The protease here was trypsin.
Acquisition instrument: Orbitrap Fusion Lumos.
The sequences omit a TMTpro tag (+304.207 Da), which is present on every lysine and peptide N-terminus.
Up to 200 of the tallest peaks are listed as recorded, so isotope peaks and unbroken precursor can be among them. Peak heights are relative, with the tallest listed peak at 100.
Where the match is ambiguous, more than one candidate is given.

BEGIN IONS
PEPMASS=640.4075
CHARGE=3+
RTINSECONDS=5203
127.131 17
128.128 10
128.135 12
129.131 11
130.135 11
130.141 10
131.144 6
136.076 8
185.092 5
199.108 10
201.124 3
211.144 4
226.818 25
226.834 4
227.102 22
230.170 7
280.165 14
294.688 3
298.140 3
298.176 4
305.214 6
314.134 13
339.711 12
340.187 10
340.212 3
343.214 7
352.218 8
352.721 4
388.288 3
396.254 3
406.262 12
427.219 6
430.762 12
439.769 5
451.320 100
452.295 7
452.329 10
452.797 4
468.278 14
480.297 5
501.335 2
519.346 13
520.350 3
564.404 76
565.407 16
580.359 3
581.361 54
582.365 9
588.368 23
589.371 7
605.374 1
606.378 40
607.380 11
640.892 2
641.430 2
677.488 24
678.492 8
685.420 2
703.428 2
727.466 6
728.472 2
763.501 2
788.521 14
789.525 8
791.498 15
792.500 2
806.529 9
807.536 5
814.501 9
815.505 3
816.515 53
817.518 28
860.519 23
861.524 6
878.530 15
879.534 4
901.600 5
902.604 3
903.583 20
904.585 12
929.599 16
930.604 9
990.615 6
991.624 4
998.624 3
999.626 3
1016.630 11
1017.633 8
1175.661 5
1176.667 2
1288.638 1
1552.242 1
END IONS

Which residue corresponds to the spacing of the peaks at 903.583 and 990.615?
Here the gap is 87.032, a match for serine (S) with its residue mass of 87.032.

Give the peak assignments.
451.320 y1 +K
564.404 y2 +L
677.488 y3 +L
806.529 y4 +E
903.583 y5 +P
452.295 y5²⁺
990.615 y6 +S
406.262 b1 +T
519.346 b2 +I
606.378 b3 +S
703.428 b4 +P
816.515 b5 +L
929.599 b6 +I
1016.630 b7 +S
788.521 y4-H2O
501.335 b2-H2O
588.368 b3-H2O
685.420 b4-H2O
998.624 b7-H2O
901.600 a6
185.092 internal SP
199.108 internal PE-CO
201.124 internal IS
211.144 internal PL
227.102 internal PE
280.165 internal ISP-H2O
298.176 internal ISP
314.134 internal SPE
340.187 internal PEL
427.219 internal ISPE
305.214 tag ion
127.131 tag reporter
128.128 tag reporter
128.135 tag reporter
129.131 tag reporter
130.135 tag reporter
130.141 tag reporter
131.144 tag reporter
452.797 y5²⁺ isotope
520.350 b2 isotope
565.407 y2 isotope
589.371 b3-H2O isotope
607.380 b3 isotope
678.492 y3 isotope
789.525 y4-H2O isotope
807.536 y4 isotope
817.518 b5 isotope
902.604 a6 isotope
904.585 y5 isotope
930.604 b6 isotope
991.624 y6 isotope
999.626 b7-H2O isotope
1017.633 b7 isotope

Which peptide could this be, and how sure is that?
TISPLISPELLK, 0.99

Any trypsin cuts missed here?
Count: 0.

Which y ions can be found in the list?
y1, y2, y3, y4, y5 and y6.